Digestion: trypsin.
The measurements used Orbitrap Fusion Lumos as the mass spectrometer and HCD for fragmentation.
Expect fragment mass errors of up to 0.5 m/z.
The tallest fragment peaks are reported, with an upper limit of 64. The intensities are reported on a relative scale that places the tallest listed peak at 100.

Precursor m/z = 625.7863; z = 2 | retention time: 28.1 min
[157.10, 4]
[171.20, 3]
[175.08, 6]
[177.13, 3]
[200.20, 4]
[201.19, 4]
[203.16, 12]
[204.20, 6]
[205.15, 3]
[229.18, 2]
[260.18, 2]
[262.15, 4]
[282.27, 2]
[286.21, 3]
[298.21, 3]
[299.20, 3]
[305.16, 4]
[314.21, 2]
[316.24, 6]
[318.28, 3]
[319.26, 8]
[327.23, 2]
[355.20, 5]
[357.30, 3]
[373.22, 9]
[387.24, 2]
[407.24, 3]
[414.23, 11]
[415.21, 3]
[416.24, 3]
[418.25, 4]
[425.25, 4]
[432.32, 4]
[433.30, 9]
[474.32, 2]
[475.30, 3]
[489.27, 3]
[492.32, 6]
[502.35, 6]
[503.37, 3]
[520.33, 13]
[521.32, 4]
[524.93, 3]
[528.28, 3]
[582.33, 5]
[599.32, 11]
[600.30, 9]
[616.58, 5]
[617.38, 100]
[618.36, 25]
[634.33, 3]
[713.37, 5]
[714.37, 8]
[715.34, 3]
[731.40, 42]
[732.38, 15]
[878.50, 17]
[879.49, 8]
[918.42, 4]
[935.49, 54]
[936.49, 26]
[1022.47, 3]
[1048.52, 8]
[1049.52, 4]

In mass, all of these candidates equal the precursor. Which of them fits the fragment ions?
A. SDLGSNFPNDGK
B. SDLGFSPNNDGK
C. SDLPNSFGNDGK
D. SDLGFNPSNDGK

The answer is D, SDLGFNPSNDGK. Matching the b and y ions to the spectrum gives 11 for A, 13 for B, 9 for C and 15 for D.

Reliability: very high
Peak identities: 204.20 -> y2+, 319.26 -> y3+, 433.30 -> y4+, 617.38 -> y6+, 731.40 -> y7+, 878.50 -> y8+, 935.49 -> y9+, 1048.52 -> y10+, 582.33 -> y11++, 203.16 -> b2+, 316.24 -> b3+, 373.22 -> b4+, 634.33 -> b6+, 416.24 -> y4-NH3+, 599.32 -> y6-H2O+, 298.21 -> b3-H2O+, 355.20 -> b4-H2O+, 175.08 -> a2+, 492.32 -> a5+, 520.33 -> y5+ or b5+, 618.36 -> y6+ 13C, 732.38 -> y7+ 13C, 879.49 -> y8+ 13C, 936.49 -> y9+ 13C, 1049.52 -> y10+ 13C